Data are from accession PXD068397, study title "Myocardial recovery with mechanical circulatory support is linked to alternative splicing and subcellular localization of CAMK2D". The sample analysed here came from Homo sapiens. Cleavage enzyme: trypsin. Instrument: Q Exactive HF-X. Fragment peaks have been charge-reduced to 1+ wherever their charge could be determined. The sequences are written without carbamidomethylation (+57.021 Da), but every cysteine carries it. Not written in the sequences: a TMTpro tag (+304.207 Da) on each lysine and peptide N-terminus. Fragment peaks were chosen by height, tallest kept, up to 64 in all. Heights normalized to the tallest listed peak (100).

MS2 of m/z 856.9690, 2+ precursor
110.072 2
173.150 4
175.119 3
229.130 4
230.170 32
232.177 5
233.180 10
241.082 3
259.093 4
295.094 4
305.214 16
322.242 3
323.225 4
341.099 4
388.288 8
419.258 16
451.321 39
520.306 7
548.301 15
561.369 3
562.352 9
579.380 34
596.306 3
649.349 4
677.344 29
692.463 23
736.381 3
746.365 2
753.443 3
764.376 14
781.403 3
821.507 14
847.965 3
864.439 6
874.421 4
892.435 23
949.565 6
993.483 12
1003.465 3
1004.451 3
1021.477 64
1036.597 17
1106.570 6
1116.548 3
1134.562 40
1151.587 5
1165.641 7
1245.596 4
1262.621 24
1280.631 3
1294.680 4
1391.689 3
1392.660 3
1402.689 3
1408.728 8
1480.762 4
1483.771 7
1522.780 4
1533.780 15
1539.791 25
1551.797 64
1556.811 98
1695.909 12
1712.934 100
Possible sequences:
* NEESQEIQK (very high, 99%)
Modifications: only the fixed ones
Monoisotopic mass: 1711.9238 Da
Error: -0.2 ppm
Share of listed intensity explained: 62%
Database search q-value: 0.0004
Protein's organism: Homo sapiens
Measured neutral mass: 1711.923 Da
Residues whose order the peaks leave open: none
Assignments:
110.072 2 "?"
173.150 4 "?"
175.119 3 "?"
229.130 4 "?"
230.170 32 "?"
232.177 5 "?"
233.180 10 "?"
241.082 3 "internal-EE-18"
259.093 4 "internal-EE"
295.094 4 "?"
305.214 16 "tag ion"
322.242 3 "?"
323.225 4 "?"
341.099 4 "?"
388.288 8 "?"
419.258 16 "b(1)"
451.321 39 "y(1)"
520.306 7 "a(2)"
548.301 15 "b(2)"
561.369 3 "y(2)-18"
562.352 9 "y(2)-17"
579.380 34 "y(2)"
596.306 3 "?"
649.349 4 "a(3)"
677.344 29 "b(3)"
692.463 23 "y(3)"
736.381 3 "a(4)"
746.365 2 "b(4)-18"
753.443 3 "?"
764.376 14 "b(4)"
781.403 3 "?"
821.507 14 "y(4)"
847.965 3 "prec-18(2+)"
864.439 6 "a(5)"
874.421 4 "b(5)-18"
892.435 23 "b(5)"
949.565 6 "y(5)"
993.483 12 "a(6)"
1003.465 3 "b(6)-18"
1004.451 3 "b(6)-17"
1021.477 64 "b(6)"
1036.597 17 "y(6)"
1106.570 6 "a(7)"
1116.548 3 "b(7)-18"
1134.562 40 "b(7)"
1151.587 5 "?"
1165.641 7 "y(7)"
1245.596 4 "b(8)-17"
1262.621 24 "b(8)"
1280.631 3 "?"
1294.680 4 "y(8)"
1391.689 3 "?"
1392.660 3 "?"
1402.689 3 "?"
1408.728 8 "?"
1480.762 4 "?"
1483.771 7 "?"
1522.780 4 "?"
1533.780 15 "?"
1539.791 25 "?"
1551.797 64 "?"
1556.811 98 "?"
1695.909 12 "?"
1712.934 100 "prec"